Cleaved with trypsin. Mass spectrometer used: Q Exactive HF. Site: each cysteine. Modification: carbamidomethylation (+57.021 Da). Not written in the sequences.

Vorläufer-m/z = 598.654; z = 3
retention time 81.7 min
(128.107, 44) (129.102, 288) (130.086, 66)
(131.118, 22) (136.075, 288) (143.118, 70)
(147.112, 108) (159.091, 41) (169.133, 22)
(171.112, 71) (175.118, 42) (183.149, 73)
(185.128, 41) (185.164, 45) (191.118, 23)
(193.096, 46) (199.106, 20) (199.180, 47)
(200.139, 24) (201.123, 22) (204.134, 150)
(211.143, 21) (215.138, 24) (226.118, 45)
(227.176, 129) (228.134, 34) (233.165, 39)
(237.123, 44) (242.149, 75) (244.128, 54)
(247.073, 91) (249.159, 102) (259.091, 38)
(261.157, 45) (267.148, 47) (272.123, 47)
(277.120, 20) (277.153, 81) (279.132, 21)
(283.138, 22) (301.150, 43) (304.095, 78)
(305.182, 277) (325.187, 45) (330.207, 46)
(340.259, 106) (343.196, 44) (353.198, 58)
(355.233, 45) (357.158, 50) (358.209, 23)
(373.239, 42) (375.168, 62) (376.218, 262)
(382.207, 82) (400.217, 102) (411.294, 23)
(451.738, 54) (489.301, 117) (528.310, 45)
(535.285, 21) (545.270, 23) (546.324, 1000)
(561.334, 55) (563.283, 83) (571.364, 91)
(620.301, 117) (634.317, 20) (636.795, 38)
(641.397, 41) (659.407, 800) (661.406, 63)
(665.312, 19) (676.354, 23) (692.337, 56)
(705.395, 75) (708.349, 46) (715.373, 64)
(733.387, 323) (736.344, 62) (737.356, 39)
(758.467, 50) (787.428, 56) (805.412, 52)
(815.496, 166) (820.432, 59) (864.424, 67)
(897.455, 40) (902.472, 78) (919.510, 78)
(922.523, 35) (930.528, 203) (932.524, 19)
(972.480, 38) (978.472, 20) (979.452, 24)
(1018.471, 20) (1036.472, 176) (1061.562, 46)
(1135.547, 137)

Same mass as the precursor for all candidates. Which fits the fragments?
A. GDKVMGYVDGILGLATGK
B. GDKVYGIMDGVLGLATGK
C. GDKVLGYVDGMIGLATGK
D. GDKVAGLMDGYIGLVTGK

B, peptide GDKVYGIMDGVLGLATGK. b and y ions that find a matching peak: 11 for A, 21 for B, 13 for C and 5 for D.

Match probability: 0.99
Identified fragments: 546.324 is y6+, 659.407 is y7+, 733.387 is b7+, 129.102 is y1-H2O+, 136.075 is immonium Y, 305.182 is y3+, 376.218 is y4+, 930.528 is y10+, 1036.472 is b10+, 815.496 is y9+, 204.134 is y2+, 1135.547 is b11+, 620.301 is b6+, 489.301 is y5+, 147.112 is y1+, 400.217 is b4+, 247.073 is int(MD), 563.283 is b5+, 382.207 is b4-H2O+, 304.095 is int(MDG), 705.395 is a7+, 242.149 is int(GLA), 171.112 is int(GI), 143.118 is int(GI-CO), 864.424 is b8+, 130.086 is y1-NH3+, 715.373 is b7-H2O+, 244.128 is int(DK), 758.467 is y8+, 272.123 is int(DGV), 330.207 is y7++, 1061.562 is y11+, 355.233 is int(LGLA), 528.310 is y6-H2O+, 343.196 is int(DKV), 301.150 is b3+, 641.397 is y7-H2O+, 185.128 is int(LA), 979.452 is b9+, 545.270 is b5-H2O+, 358.209 is y4-H2O+, 283.138 is b3-H2O+, 535.285 is a5+, 1018.471 is b10-H2O+